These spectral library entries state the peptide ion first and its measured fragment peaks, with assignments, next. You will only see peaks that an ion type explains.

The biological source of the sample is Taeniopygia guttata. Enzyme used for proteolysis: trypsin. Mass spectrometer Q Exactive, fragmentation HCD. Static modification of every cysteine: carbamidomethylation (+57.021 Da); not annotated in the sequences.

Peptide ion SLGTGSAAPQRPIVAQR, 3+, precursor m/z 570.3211
158.092,2 y1-NH3+
173.129,100 a2+
175.119,22 y1+
198.087,5 int(GTG-H2O)
201.123,24 b2+
216.098,2 int(GTG)
240.133,3 b3-H2O+
258.145,8 b3+
327.166,2 int(SAAP)
359.192,2 b4+
473.283,2 y4+
532.822,4 y9++
568.335,2 y10++
603.856,4 y11++
647.367,2 y12++
675.883,10 y13++
683.418,6 y6+
745.907,6 y15-H2O++
754.918,28 y15++
1047.595,6 y9-NH3+
Match probability: 99%

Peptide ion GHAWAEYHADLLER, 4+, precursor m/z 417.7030
136.076,63 Imm-Y
158.092,12 y1-NH3+
167.093,10 a2+
175.119,100 y1+
195.088,69 b2+
266.124,43 b3+
286.150,12 y2-H2O+
304.162,68 y2+
324.128,10 int(HAD)
400.217,10 y3-NH3+
530.325,8 y4+
645.351,7 y5+
716.392,26 y6+
Match probability: 99%

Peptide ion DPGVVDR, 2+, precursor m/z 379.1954
70.066,100 Imm-P
72.081,16 Imm-V
88.040,7 a1+
112.087,2 Imm-R-NH3
127.087,1 int(PG-CO)
129.102,13 int(GV-CO)
155.081,9 int(PG)
157.097,2 int(GV)
158.092,2 y1-NH3+
175.119,36 y1+
185.092,43 a2+
195.077,4 b2-H2O+
213.087,17 b2+
252.097,7 b3-H2O+
254.149,2 int(PGV)
270.108,19 b3+
273.120,5 y2-NH3+
290.145,11 y2+
321.683,9 y6++
341.181,4 a4+
369.178,1 b4+
372.188,2 y3-NH3+
389.214,32 y3+
468.244,1 b5+
488.282,12 y4+
545.304,49 y5+
642.352,1 y6+
Match probability: 99%

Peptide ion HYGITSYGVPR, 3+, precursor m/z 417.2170
110.072,33 Imm-H
129.102,17 int(GV-CO)
136.076,100 Imm-Y
143.118,3 int(GI-CO)
157.096,2 int(GV)
158.092,3 y1-NH3+
171.113,2 int(GI)
175.119,21 y1+
221.092,2 int(YG)
255.144,20 y2-NH3+
272.172,25 y2+
273.134,9 a2+
301.130,18 b2+
308.125,1 int(SYG)
340.139,5 b3-H2O+
358.151,11 b3+
371.241,6 y3+
428.262,55 y4+
443.240,3 a4+
471.239,11 b4+
554.270,9 b5-H2O+
591.327,14 y5+
641.300,7 b6-H2O+
659.313,6 b6+
678.352,5 y6+
Match probability: 99%

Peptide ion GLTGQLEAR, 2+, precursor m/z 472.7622
74.061,30 Imm-T
84.045,17 Imm-E-H2O
86.097,100 Imm-L/I
101.071,13 Imm-Q
102.055,12 Imm-E
112.087,3 Imm-R-NH3
129.113,2 Imm-R
143.118,45 a2+
158.093,6 y1-NH3+
171.113,16 b2+
175.119,23 y1+
246.157,10 y2+
254.152,2 b3-H2O+
272.160,5 b3+
287.137,2 int(TGQ)
375.198,5 y3+
488.283,12 y4+
616.343,3 y5+
673.364,14 y6+
774.404,11 y7+
Match probability: 99%